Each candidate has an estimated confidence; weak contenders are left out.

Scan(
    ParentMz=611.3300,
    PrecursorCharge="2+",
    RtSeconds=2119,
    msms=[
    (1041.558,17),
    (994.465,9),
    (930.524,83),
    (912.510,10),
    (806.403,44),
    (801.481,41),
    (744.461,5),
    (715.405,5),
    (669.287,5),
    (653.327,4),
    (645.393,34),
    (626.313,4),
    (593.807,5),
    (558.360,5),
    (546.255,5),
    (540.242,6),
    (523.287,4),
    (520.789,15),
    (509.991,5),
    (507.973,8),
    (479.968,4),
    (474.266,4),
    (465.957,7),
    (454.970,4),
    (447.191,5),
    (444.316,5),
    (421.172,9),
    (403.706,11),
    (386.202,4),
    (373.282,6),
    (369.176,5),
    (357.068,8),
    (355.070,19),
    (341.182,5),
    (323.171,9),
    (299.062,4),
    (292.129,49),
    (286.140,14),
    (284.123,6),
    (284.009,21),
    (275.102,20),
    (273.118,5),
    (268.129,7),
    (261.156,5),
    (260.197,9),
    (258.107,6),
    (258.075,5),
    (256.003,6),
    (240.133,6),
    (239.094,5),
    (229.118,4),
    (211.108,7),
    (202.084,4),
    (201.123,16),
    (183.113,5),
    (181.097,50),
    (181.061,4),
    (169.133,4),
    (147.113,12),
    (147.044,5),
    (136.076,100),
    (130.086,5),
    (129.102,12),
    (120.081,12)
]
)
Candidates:
#1 YQEGVSNALLK 99%
Modifications: none; Calculated mass: 1220.6401 Da; Precursor mass error: +4.4 ppm; Backbone bonds with an ion: 9 of 10; Protein's organism: Homo sapiens; Observed mass: 1220.645 Da
Assigned peaks: 136.076 is immonium Y; 930.524 is y9; 292.129 is b2; 801.481 is y8; 645.393 is y6; 275.102 is b2-17; 1041.558 is y10-17; 520.789 is y10-18^2+; 286.140 is int EGV; 147.113 is y1; 129.102 is y1-18; 912.510 is y9-18; 260.197 is y2; 421.172 is b3; 268.129 is int EGV-18; 373.282 is y3; 258.107 is int QE; 444.316 is y4; 558.360 is y5; 130.086 is y1-17; 744.461 is y7; 273.118 is int SNA; 202.084 is int SN; 386.202 is int SNAL

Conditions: The sample derives from Homo sapiens. Fragmentation was carried out by HCD.